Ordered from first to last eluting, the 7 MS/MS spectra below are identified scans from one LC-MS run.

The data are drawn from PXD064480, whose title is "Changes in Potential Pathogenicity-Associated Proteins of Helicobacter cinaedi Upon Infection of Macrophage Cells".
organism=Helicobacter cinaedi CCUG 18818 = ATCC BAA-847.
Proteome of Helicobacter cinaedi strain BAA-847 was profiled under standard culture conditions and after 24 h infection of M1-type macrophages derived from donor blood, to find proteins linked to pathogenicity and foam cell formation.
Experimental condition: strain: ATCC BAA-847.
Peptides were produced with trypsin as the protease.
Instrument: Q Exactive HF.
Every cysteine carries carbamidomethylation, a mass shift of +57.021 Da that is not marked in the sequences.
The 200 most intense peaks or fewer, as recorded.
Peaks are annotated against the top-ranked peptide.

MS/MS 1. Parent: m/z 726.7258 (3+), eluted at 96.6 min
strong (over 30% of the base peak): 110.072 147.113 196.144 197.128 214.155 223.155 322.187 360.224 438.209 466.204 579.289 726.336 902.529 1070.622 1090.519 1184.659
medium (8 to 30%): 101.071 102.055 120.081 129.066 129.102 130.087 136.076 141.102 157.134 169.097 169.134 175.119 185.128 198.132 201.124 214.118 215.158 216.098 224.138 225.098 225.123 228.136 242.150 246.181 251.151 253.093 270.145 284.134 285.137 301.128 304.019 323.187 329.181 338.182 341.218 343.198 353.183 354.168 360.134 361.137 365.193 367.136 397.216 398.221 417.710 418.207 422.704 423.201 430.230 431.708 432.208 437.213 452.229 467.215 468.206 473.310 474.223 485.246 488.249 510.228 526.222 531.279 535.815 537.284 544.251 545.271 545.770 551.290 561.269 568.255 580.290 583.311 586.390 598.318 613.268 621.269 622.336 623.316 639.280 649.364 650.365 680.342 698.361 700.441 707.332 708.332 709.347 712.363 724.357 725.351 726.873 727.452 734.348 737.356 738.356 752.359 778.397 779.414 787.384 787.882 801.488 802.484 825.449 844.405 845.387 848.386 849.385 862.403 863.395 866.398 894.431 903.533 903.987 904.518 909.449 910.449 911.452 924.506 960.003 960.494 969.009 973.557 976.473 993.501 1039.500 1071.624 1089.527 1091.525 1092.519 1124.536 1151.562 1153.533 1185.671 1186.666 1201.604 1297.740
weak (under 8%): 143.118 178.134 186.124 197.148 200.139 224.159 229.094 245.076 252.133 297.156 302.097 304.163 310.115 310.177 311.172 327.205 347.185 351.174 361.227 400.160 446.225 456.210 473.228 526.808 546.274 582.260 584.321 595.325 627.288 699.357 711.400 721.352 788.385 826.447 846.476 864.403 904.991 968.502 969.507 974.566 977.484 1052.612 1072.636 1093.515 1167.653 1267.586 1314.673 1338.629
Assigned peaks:
147.113  y1
246.181  y2
360.224  y3
473.310  y4
586.390  y5
700.441  y6
801.488  y7
902.529  y8
973.557  y9
1070.622  y10
535.815  y10(2+)
1184.659  y11
1297.740  y12
846.476  y16(2+)
903.987  y17(2+)
968.502  y18(2+)
242.150  b2
993.501  b9
129.102  y1-H2O
130.087  y1-NH3
1052.612  y10-H2O
526.808  y10-H2O(2+)
1167.653  y11-NH3
960.003  y18-NH3(2+)
224.138  b2-H2O
225.123  b2-NH3
353.183  b3-H2O
354.168  b3-NH3
468.206  b4-H2O
526.222  b5-NH3
862.403  b8-H2O
863.395  b8-NH3
431.708  b8-H2O(2+)
976.473  b9-NH3
488.249  b9-H2O(2+)
1089.527  b10-H2O
1090.519  b10-NH3
545.271  b10-H2O(2+)
787.384  b15-H2O(2+)
787.882  b15-NH3(2+)
844.405  b16-NH3(2+)
101.071  a1
214.155  a2
343.198  a3
141.102  int. PA-CO
169.097  int. PA
186.124  int. NV-CO
200.139  int. IN-CO
201.124  int. LS
214.118  int. NV
216.098  int. TN
223.155  int. HI-CO
225.098  int. SH
228.136  int. IN
245.076  int. EN(deam)
251.151  int. HI
252.133  int. PAT-H2O
270.145  int. PAT
302.097  int. EN(deam)G
311.172  int. TNL-H2O
327.205  int. INV
329.181  int. TNL
338.182  int. LSH
341.218  int. NLI
365.193  int. HIN
430.230  int. TTNL
598.318  int. PATTNL
102.055  imm. E
110.072  imm. H
215.158  a2 M+1
224.159  int. HI-CO M+1
361.227  y3 M+1
432.208  b8-H2O(2+) M+1
545.770  b10-H2O(2+) M+1
546.274  b10-H2O(2+) M+2
788.385  b15-NH3(2+) M+1
802.484  y7 M+1
864.403  b8-NH3 M+1
903.533  y8 M+1
969.009  y18(2+) M+1
969.507  y18(2+) M+2
974.566  y9 M+1
977.484  b9-NH3 M+1
1071.624  y10 M+1
1072.636  y10 M+2
1091.525  b10-NH3 M+1
1185.671  y11 M+1
1186.666  y11 M+2
Top candidate: QIEN(deam)GLSHINPATTNLINVK selected as M+1
Posterior probability: 90%

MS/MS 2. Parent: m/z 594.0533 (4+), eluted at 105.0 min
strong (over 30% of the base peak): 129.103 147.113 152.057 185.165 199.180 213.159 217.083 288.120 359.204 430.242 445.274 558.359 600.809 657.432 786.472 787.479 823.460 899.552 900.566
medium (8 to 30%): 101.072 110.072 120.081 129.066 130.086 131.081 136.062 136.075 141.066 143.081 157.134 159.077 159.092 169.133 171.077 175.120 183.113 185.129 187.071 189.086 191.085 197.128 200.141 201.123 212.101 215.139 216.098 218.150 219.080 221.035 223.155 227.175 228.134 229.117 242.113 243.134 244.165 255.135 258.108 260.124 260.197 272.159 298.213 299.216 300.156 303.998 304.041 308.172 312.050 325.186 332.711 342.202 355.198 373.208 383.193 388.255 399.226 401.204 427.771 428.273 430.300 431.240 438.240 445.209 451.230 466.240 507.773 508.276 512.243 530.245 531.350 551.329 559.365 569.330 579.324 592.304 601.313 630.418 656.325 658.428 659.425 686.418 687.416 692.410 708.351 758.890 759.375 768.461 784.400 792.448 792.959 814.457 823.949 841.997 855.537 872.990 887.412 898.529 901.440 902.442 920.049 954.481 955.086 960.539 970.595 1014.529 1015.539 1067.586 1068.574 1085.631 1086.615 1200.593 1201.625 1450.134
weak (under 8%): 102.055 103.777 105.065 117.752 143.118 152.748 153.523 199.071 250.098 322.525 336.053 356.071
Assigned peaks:
175.120  y1
359.204  y3
430.242  y4
901.440  y8
451.230  y8(2+)
1014.529  y9
507.773  y9(2+)
1200.593  y10
600.809  y10(2+)
708.351  y12(2+)
758.890  y13(2+)
213.159  b2
399.226  b4
592.304  y10-NH3(2+)
656.325  y11-NH3(2+)
185.165  a2
101.072  imm. Q
159.092  imm. W
508.276  y9(2+) M+1
601.313  y10(2+) M+1
902.442  y8 M+1
1015.539  y9 M+1
Top candidate: VLADALDSATSQWLDNNKAPSR selected as M+1
Posterior probability: 90%

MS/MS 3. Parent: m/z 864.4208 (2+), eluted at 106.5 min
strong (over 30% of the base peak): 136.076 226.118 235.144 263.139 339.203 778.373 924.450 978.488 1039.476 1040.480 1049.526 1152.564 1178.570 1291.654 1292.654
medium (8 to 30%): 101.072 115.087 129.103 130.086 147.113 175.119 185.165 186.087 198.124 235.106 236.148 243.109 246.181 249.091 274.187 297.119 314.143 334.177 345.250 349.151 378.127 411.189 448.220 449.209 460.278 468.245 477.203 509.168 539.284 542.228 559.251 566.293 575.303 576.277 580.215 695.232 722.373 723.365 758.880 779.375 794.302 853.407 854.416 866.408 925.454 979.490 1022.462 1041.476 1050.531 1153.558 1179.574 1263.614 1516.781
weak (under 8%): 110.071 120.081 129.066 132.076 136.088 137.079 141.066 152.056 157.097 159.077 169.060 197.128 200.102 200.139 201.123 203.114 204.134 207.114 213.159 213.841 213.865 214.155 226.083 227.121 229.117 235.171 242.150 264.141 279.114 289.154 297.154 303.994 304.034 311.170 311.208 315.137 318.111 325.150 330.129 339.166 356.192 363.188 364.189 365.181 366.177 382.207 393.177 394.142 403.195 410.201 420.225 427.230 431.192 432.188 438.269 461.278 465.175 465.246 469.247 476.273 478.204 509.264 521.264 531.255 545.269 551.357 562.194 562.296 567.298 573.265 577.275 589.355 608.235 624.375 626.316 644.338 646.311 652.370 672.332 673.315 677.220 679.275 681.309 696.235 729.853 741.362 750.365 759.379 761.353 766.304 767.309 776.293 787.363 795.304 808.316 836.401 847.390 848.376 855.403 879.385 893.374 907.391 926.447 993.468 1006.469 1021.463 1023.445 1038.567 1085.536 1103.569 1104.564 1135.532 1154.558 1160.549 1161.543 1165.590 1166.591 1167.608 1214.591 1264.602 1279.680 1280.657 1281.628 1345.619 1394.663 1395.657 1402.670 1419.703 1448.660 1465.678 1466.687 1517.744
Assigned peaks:
147.113  y1
246.181  y2
345.250  y3
460.278  y4
575.303  y5
722.373  y6
853.407  y7
924.450  y8
1039.476  y9
1152.564  y10
1394.663  y12
263.139  b2
334.177  b3
448.220  b4
576.277  b5
1006.469  b9
129.103  y1-H2O
130.086  y1-NH3
1021.463  y9-H2O
431.192  b4-NH3
559.251  b5-NH3
672.332  b6-NH3
787.363  b7-NH3
1135.532  b10-H2O
235.144  a2
420.225  a4
314.143  int. ANQ
318.111  int. N(deam)AM
330.129  int. DDV
349.151  int. YAN
356.192  int. NQL
378.127  int. FDD
394.142  int. MFD
427.230  int. ANQL
509.168  int. MFDD
101.072  imm. Q
120.081  imm. F
136.076  imm. Y
137.079  imm. Y M+1
236.148  a2 M+1
264.141  b2 M+1
461.278  y4 M+1
577.275  b5 M+1
854.416  y7 M+1
925.454  y8 M+1
1040.480  y9 M+1
1041.476  y9 M+2
1153.558  y10 M+1
1154.558  y10 M+2
1395.657  y12 M+1
Top candidate: VYANQLN(deam)AMFDDVVK
Posterior probability: 99%
Protein match: ATP synthase gamma chain (atpG, A0AAI8QGD5) | Protein positions: 45-59

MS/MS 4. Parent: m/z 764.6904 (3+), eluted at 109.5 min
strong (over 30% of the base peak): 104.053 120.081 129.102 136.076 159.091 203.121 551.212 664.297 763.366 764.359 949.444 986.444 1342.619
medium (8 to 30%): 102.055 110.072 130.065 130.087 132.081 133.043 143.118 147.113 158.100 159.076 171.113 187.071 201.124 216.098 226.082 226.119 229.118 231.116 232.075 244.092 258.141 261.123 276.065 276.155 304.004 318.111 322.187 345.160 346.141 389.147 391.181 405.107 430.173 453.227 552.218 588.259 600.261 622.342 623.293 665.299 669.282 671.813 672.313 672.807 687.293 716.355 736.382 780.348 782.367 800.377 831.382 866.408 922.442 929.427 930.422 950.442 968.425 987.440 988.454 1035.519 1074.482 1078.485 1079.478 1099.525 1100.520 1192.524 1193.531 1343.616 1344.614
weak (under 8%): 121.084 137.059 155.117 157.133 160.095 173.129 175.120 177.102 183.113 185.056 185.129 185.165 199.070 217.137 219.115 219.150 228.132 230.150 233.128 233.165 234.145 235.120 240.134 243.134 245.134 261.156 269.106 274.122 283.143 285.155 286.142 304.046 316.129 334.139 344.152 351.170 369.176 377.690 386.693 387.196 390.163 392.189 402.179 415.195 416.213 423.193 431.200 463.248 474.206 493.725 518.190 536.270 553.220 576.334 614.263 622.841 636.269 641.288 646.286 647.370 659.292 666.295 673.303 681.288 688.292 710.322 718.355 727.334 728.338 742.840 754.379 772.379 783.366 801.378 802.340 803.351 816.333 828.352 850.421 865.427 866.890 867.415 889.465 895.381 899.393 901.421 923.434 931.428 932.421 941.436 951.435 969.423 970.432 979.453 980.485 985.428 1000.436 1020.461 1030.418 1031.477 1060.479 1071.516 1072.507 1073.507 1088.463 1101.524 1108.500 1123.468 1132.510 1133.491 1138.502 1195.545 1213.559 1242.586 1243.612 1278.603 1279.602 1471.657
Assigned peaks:
147.113  y1
276.155  y2
391.181  y3
551.212  y4
664.297  y5
949.444  y7
1078.485  y8
1192.524  y9
985.428  y16(2+)
185.129  b2
322.187  b3
453.227  b4
600.261  b5
687.293  b6
344.152  b6(2+)
800.377  b7
929.427  b8
986.444  b9
493.725  b9(2+)
1099.525  b10
1213.559  b11
1342.619  b12
671.813  b12(2+)
129.102  y1-H2O
130.087  y1-NH3
258.141  y2-H2O
646.286  y5-H2O
1060.479  y8-H2O
588.259  y9-NH3(2+)
623.293  b6-CH4SO
669.282  b6-H2O
736.382  b7-CH4SO
782.367  b7-H2O
865.427  b8-CH4SO
922.442  b9-CH4SO
968.425  b9-H2O
157.133  a2
772.379  a7
901.421  a8
764.359  precursor(3+)
143.118  int. GL-CO
159.076  int. EG-CO
171.113  int. GL
173.129  int. SL-CO
183.113  int. SL-H2O
187.071  int. EG
201.124  int. SL
216.098  int. NE-CO
226.082  int. NE-H2O
228.132  int. LN
243.134  int. LE
244.092  int. NE
269.106  int. HM
274.122  int. LC
276.065  int. CD
285.155  int. GLN
316.129  int. EW
389.147  int. LCD
405.107  int. CDE
415.195  int. EWV
430.173  int. NEW
518.190  int. LCDE
102.055  imm. E
104.053  imm. M
110.072  imm. H
133.043  imm. C(cam)
159.091  imm. W
160.095  imm. W M+1
552.218  y4 M+1
553.220  y4 M+2
665.299  y5 M+1
672.313  b12(2+) M+1
688.292  b6 M+1
783.366  b7-H2O M+1
801.378  b7 M+1
930.422  b8 M+1
931.428  b8 M+2
950.442  y7 M+1
969.423  b9-H2O M+1
970.432  b9-H2O M+2
987.440  b9 M+1
1100.520  b10 M+1
1101.524  b10 M+2
1193.531  y9 M+1
1343.616  b12 M+1
1344.614  b12 M+2
Top candidate: IAHMM(ox)SLEGLNEWVLCDEK selected as M+1
Posterior probability: 95%
Protein match: Phosphate ABC transporter substrate-binding protein (HCBAA847_0507, A0AAI8QGH7) | Protein positions: 247-265

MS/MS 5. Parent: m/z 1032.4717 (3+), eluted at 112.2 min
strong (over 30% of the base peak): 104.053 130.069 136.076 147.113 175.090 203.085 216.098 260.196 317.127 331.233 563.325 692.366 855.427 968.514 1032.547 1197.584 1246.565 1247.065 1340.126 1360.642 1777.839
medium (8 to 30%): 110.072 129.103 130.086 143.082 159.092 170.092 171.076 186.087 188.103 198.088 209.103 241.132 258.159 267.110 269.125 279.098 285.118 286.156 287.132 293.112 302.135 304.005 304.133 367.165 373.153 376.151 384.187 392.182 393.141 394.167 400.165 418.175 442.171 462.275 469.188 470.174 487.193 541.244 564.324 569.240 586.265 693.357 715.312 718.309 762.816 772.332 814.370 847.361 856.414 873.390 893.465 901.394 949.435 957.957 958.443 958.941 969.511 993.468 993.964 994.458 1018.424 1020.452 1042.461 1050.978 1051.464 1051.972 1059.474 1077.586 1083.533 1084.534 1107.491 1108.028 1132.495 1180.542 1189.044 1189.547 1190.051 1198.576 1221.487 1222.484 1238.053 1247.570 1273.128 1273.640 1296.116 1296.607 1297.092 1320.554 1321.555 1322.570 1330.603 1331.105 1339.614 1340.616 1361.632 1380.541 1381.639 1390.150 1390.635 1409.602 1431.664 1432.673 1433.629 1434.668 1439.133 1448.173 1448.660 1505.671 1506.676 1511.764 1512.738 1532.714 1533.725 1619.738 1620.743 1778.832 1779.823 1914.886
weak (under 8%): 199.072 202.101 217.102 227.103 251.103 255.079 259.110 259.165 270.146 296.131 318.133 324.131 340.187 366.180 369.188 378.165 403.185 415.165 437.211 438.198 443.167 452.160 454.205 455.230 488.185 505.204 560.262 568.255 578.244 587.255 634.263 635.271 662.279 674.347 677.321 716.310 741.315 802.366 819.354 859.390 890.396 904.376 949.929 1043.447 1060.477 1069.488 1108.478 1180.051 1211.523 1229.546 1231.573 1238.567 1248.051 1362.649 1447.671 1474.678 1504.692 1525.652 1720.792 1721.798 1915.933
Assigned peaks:
147.113  y1
260.196  y2
331.233  y3
462.275  y4
563.325  y5
692.366  y6
855.427  y7
968.514  y8
1083.533  y9
1197.584  y10
1360.642  y11
1431.664  y12
1532.714  y13
1619.738  y14
1720.792  y15
1777.839  y16
1914.886  y17
957.957  y17(2+)
993.468  y18(2+)
1050.978  y19(2+)
1189.044  y21(2+)
1246.565  y22(2+)
1296.116  y23(2+)
1339.614  y24(2+)
1390.150  y25(2+)
203.085  b2
317.127  b3
418.175  b4
505.204  b5
129.103  y1-H2O
130.086  y1-NH3
674.347  y6-H2O
949.435  y17-NH3(2+)
1042.461  y19-NH3(2+)
1180.051  y21-H2O(2+)
1238.053  y22-NH3(2+)
1330.603  y24-H2O(2+)
1381.639  y25-NH3(2+)
400.165  b4-H2O
487.193  b5-H2O
488.185  b5-NH3
586.265  b6-H2O
587.255  b6-NH3
859.390  b17-H2O(2+)
1409.602  b26-H2O(2+)
175.090  a2
186.087  int. AN
188.103  int. NT-CO
198.088  int. NT-H2O
209.103  int. AH
216.098  int. NT
251.103  int. DY-CO
279.098  int. DY
293.112  int. YE
302.135  int. SVD
304.133  int. TMA
324.131  int. N(deam)AH
378.165  int. VDY
392.182  int. DYI
393.141  int. YND
437.211  int. IN(deam)AH
104.053  imm. M
110.072  imm. H
136.076  imm. Y
217.102  int. NT M+1
318.133  b3 M+1
564.324  y5 M+1
949.929  y17-NH3(2+) M+1
969.511  y8 M+1
993.964  y18(2+) M+1
994.458  y18(2+) M+2
1084.534  y9 M+1
1189.547  y21(2+) M+1
1190.051  y21(2+) M+2
1247.065  y22(2+) M+1
1247.570  y22(2+) M+2
1296.607  y23(2+) M+1
1331.105  y24-H2O(2+) M+1
1340.126  y24(2+) M+1
1432.673  y12 M+1
1533.725  y13 M+1
1620.743  y14 M+1
1721.798  y15 M+1
1778.832  y16 M+1
1779.823  y16 M+2
Top candidate: MANTSVDYIN(deam)AHGTSTAYNDLYETMALK
Posterior probability: 98%
Protein match: 3-oxoacyl-[acyl-carrier-protein] synthase 2 (fabF, A0AAI8MLC1) | Protein positions: 292-319

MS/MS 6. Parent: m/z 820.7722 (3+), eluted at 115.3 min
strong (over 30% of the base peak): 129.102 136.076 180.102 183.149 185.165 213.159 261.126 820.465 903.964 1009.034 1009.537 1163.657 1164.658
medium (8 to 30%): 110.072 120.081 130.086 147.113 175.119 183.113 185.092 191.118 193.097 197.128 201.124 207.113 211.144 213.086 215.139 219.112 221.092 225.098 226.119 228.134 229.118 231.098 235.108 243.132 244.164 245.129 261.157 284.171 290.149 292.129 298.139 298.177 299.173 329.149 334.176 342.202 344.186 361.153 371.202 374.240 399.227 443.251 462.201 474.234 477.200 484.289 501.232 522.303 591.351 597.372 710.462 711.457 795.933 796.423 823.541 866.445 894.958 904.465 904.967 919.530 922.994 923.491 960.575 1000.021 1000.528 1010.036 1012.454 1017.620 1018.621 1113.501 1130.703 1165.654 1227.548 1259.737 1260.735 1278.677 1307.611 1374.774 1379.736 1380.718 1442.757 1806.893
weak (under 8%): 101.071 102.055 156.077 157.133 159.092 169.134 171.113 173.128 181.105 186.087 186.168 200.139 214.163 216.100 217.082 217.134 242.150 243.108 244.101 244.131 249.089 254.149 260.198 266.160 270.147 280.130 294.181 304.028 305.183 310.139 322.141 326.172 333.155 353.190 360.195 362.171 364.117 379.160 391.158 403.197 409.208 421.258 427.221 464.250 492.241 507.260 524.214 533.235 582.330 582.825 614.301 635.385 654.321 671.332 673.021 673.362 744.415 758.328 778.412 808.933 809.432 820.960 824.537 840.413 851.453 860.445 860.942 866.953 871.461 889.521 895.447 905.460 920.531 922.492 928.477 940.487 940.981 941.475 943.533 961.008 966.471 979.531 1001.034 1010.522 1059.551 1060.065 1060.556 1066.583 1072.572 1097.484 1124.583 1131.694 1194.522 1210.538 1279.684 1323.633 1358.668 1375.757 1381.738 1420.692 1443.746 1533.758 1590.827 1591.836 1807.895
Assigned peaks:
147.113  y1
284.171  y2
371.202  y3
484.289  y4
597.372  y5
710.462  y6
823.541  y7
1017.620  y9
1130.703  y10
1259.737  y11
1374.774  y12
1590.827  y14
795.933  y14(2+)
860.445  y15(2+)
903.964  y16(2+)
1009.034  y18(2+)
1059.551  y19(2+)
213.159  b2
342.202  b3
443.251  b4
129.102  y1-H2O
130.086  y1-NH3
266.160  y2-H2O
353.190  y3-H2O
894.958  y16-H2O(2+)
895.447  y16-NH3(2+)
1000.021  y18-H2O(2+)
635.385  b6-H2O
851.453  b8-H2O
185.165  a2
298.177  int. PIS
399.227  int. TPIS
421.258  int. LGHI
427.221  int. PISE
102.055  imm. E
110.072  imm. H
186.168  a2 M+1
214.163  b2 M+1
860.942  y15(2+) M+1
904.465  y16(2+) M+1
904.967  y16(2+) M+2
1000.528  y18-H2O(2+) M+1
1001.034  y18-H2O(2+) M+2
1009.537  y18(2+) M+1
1010.036  y18(2+) M+2
1018.621  y9 M+1
1260.735  y11 M+1
1591.836  y14 M+1
Top candidate: VLETPISESEDELGHILLLSHK selected as M+1
Posterior probability: 99%
Protein match: RNA polymerase sigma factor SigA (rpoD, A0AAI8MLS5) | Protein positions: 237-258

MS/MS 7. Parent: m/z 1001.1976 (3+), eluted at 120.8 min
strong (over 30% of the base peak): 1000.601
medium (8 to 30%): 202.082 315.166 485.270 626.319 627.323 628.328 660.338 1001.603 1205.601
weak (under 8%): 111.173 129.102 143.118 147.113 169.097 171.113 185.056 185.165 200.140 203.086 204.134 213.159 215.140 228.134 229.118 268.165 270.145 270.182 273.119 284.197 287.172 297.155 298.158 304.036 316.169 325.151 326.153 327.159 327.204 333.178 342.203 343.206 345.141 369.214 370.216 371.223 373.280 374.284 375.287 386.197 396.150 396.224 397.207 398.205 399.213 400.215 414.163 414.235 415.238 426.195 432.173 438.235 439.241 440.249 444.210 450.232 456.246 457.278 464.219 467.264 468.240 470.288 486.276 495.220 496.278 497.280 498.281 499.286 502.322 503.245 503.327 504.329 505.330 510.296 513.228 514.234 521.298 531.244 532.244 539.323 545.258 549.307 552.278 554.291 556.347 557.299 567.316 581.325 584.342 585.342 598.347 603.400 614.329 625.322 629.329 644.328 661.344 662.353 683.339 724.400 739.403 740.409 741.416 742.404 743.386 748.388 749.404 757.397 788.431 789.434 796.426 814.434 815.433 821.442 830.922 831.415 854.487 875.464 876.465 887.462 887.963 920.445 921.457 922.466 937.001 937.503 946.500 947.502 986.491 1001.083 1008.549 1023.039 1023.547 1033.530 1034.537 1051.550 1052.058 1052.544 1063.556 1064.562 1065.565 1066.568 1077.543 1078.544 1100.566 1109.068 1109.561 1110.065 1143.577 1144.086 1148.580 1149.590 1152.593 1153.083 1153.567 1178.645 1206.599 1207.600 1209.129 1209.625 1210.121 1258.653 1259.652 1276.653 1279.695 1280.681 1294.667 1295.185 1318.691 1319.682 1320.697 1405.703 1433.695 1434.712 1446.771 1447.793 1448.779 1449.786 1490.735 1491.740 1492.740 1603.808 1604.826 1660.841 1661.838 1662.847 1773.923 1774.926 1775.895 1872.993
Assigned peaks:
147.113  y1
204.134  y2
333.178  y3
464.219  y4
660.338  y6
788.431  y7
875.464  y8
438.235  y8(2+)
946.500  y9
1077.543  y10
1148.580  y11
1205.601  y12
1318.691  y13
1433.695  y14
1490.735  y15
1603.808  y16
1660.841  y17
830.922  y17(2+)
1773.923  y18
887.462  y18(2+)
1872.993  y19
937.001  y19(2+)
1023.039  y21(2+)
1051.550  y22(2+)
1109.068  y23(2+)
1152.593  y24(2+)
1209.129  y25(2+)
1258.653  y26(2+)
202.082  b2
315.166  b3
414.235  b4
485.270  b5
584.342  b6
129.102  y1-H2O
1100.566  y23-NH3(2+)
1143.577  y24-H2O(2+)
1448.779  y30-NH3(2+)
185.056  b2-NH3
297.155  b3-H2O
396.224  b4-H2O
397.207  b4-NH3
467.264  b5-H2O
468.240  b5-NH3
567.316  b6-NH3
287.172  a3
457.278  a5
556.347  a6
143.118  int. VA-CO
171.113  int. VA
185.165  int. LV-CO
200.140  int. NL-CO
203.086  int. AM
213.159  int. LV
228.134  int. NL
229.118  int. DI
270.182  int. VAV
284.197  int. LVA
327.204  int. NLV
345.141  int. N(deam)GTA
514.234  int. PVMEG
298.158  b3-H2O M+1
316.169  b3 M+1
415.238  b4 M+1
486.276  b5 M+1
585.342  b6 M+1
661.344  y6 M+1
662.353  y6 M+2
789.434  y7 M+1
876.465  y8 M+1
887.963  y18(2+) M+1
937.503  y19(2+) M+1
947.502  y9 M+1
1023.547  y21(2+) M+1
1052.058  y22(2+) M+1
1078.544  y10 M+1
1109.561  y23(2+) M+1
1110.065  y23(2+) M+2
1144.086  y24-H2O(2+) M+1
1149.590  y11 M+1
1206.599  y12 M+1
1207.600  y12 M+2
1209.625  y25(2+) M+1
1210.121  y25(2+) M+2
1319.682  y13 M+1
1491.740  y15 M+1
1492.740  y15 M+2
1661.838  y17 M+1
1662.847  y17 M+2
1774.926  y18 M+1
Top candidate: SNLVAVISN(deam)GTAVLGLGDIGAMASKPVMEGK selected as M+1
Posterior probability: 90%